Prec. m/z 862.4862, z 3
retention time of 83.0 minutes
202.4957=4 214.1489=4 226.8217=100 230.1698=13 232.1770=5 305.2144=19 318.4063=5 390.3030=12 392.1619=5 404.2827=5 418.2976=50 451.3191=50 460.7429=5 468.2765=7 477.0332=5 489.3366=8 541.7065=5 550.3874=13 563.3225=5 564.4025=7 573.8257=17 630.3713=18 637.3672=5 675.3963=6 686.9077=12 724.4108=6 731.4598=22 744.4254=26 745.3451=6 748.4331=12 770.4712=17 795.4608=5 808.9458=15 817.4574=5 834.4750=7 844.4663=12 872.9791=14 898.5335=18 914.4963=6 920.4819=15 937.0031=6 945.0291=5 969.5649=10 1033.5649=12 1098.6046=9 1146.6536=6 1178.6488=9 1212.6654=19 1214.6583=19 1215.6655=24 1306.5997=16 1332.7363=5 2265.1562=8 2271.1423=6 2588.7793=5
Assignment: (+304.21)-YMK(+304.21)DLLDEAGAGYVK(+304.21) (firm, 99%)
Mods: a TMTpro tag on the N-terminus, a TMTpro tag on K3 and a TMTpro tag on K15
Molecular formula: C99[13C]21H192N20[15N]6O33S
Monoisotopic mass: 2584.4392 Da
Precursor mass error: -1.0 ppm
Bonds covered: 12 of 14
Protein match: Fused isobutyryl-CoA mutase (icmF, Q6MLZ8)
Location: 78-92
Order not shown by the fragments: M2-D4
Peak labels: y1 (451.3191), y2 (550.3874), y4 (770.4712), y6 (898.5335), y7 (969.5649), y8 (1098.6046), b1 (468.2765), b4 (1146.6536), b4²⁺ (573.8257), b5²⁺ (630.3713), b6²⁺ (686.9077), b7²⁺ (744.4254), b8²⁺ (808.9458), b9²⁺ (844.4663), b10²⁺ (872.9791), b12²⁺ (937.0031), cleaved tag (305.2144)

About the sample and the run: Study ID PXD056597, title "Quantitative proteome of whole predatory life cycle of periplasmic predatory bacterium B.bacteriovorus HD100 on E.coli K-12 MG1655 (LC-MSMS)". Organism: Bdellovibrio bacteriovorus HD100. Peptides were produced with trypsin as the protease. Measurements were performed with Orbitrap Fusion Lumos as the instrument.